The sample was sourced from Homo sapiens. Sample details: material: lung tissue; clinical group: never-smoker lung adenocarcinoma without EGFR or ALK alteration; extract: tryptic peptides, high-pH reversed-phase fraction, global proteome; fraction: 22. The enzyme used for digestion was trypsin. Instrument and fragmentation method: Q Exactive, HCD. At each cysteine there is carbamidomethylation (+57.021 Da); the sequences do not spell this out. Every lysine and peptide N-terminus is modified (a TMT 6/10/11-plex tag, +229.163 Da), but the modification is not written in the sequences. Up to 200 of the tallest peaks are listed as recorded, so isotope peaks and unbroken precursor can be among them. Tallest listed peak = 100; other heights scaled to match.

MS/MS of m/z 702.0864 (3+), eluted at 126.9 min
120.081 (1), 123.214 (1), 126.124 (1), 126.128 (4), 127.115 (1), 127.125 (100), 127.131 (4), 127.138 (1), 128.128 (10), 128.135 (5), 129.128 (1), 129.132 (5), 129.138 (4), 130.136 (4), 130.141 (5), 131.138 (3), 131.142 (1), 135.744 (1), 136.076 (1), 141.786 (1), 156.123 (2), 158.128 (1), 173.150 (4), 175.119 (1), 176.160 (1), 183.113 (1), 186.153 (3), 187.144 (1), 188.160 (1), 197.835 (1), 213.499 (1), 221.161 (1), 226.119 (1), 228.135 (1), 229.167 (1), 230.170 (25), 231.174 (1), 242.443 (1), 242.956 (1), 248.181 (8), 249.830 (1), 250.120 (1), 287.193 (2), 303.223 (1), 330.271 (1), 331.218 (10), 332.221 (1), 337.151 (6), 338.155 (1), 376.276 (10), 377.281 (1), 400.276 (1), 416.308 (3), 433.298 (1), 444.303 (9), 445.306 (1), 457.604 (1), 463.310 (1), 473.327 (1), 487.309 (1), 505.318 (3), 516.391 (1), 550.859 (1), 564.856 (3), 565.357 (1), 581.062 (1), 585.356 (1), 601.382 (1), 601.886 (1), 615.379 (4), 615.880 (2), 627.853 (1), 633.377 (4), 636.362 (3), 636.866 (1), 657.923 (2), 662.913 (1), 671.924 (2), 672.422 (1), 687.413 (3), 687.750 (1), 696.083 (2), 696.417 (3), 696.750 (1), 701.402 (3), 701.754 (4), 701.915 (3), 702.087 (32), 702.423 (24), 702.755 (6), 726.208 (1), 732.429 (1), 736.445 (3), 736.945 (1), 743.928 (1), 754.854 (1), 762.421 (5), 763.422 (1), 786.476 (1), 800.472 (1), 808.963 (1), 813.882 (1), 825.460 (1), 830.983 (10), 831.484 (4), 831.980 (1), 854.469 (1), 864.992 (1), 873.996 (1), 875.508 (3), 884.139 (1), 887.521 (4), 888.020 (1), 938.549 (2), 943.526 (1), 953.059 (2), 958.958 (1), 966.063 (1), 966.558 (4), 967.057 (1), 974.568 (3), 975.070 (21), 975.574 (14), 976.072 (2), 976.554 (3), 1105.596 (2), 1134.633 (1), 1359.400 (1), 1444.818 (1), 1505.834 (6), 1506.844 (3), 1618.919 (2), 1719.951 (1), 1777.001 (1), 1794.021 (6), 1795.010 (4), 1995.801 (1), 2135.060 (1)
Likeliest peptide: TLPTKETIEQEK (0.99)
PTMs: only the fixed ones
Elemental formula: C85[13C]12H165N18[15N]3O29
Theoretical neutral mass: 2103.2396 Da
Matched intensity: 68%
Bond coverage: 9 of 11
Protein: Thymosin beta-10 (TMSB10, P63313)
Taxon: Homo sapiens
Precursor neutral mass: 2103.237 Da
Peptide ends: one end was not made by the enzyme
Order not shown by the fragments: P3-K5
Annotation:
ion	m/z
tag reporter	126.124
tag reporter	126.128
tag reporter	127.125
tag reporter	127.131
tag reporter	127.138
tag reporter	128.128
tag reporter	128.135
tag reporter	129.128
tag reporter	129.132
tag reporter	129.138
tag reporter	130.136
tag reporter	130.141
tag reporter	131.138
tag reporter	131.142
cleaved tag	230.170
cleaved tag 13C	231.174
a1+	303.223
b1+	331.218
b1+ 13C	332.221
y1+	376.276
y1+ 13C	377.281
a2+	416.308
b2+	444.303
b2+ 13C	445.306
y2-H2O+	487.309
y2+	505.318
b6++	564.856
b6++ 13C	565.357
b7++	615.379
b7++ 13C	615.880
y3+	633.377
b8-H2O++	662.913
b8++	671.924
b8++ 13C	672.422
p-H2O+++	696.083
p-NH3+++	696.417
p-NH3+++ 13C	696.750
p+++	702.087
p+++ 13C	702.423
p+++ 13C2	702.755
b9++	736.445
b9++ 13C	736.945
y4+	762.421
y4+ 13C	763.422
b10++	800.472
y10++	830.983
y10++ 13C	831.484
y10++ 13C2	831.980
b11++	864.992
y5+	875.508
y11++	887.521
y11++ 13C	888.020
y6+	976.554
y7+	1105.596